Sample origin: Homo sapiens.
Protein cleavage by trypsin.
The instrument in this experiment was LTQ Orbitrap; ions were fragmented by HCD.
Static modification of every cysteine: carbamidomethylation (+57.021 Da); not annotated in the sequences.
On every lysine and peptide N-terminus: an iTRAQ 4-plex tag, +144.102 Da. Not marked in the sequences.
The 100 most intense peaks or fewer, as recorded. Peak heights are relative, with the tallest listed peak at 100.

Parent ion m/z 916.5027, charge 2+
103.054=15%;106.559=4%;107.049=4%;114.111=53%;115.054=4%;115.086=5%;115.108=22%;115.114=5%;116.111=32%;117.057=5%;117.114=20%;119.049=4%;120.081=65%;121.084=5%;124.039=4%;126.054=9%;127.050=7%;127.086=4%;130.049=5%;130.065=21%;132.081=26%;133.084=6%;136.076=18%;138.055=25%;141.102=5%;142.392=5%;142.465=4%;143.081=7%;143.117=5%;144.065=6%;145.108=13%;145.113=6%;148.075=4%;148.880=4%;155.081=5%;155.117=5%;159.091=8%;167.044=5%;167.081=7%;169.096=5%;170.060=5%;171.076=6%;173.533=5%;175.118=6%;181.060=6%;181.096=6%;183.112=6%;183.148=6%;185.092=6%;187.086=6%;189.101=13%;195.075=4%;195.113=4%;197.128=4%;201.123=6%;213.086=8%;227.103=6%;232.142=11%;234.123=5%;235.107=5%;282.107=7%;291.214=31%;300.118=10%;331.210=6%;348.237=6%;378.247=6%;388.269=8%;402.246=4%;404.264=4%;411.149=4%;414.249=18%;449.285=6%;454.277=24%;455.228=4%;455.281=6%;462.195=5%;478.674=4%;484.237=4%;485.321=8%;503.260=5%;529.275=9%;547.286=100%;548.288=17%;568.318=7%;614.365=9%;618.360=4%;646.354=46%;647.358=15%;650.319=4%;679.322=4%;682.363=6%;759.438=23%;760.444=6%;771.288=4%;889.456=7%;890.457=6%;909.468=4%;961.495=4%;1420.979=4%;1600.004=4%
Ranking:
* SVTDVIIAPLCTSVGR (firm)
Modified residues: only the fixed ones
Molecular formula: C76[13C]3H138N21[15N]O25S
Monoisotopic mass: 1830.9995 Da
Explained intensity: 41%
Cleavages seen: 8 of 15
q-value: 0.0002
From protein: Caveolin-2 (CAV2, P51636)
Protein positions: 135-150
Organism: Homo sapiens
Measured neutral mass: 1830.991 Da
Order taken from the database: T3-D4, I7-A8, P9-L10, C11-G15
Peak identities: 547.286 [b4], 114.111 [tag reporter], 646.354 [b5], 116.111 [tag reporter], 759.438 [b6], 115.108 [tag reporter], 117.114 [tag reporter], 414.249 [b3-H2O], 548.288 [b4 iso1], 647.358 [b5 iso1], 145.108 [intact tag], 232.142 [b1], 529.275 [b4-H2O], 889.456 [y8], 890.457 [y8 iso1], 760.444 [b6 iso1], 175.118 [y1], 331.210 [b2], 115.114 [tag reporter], 679.322 [y6], 404.264 [a3], 618.360 [a5]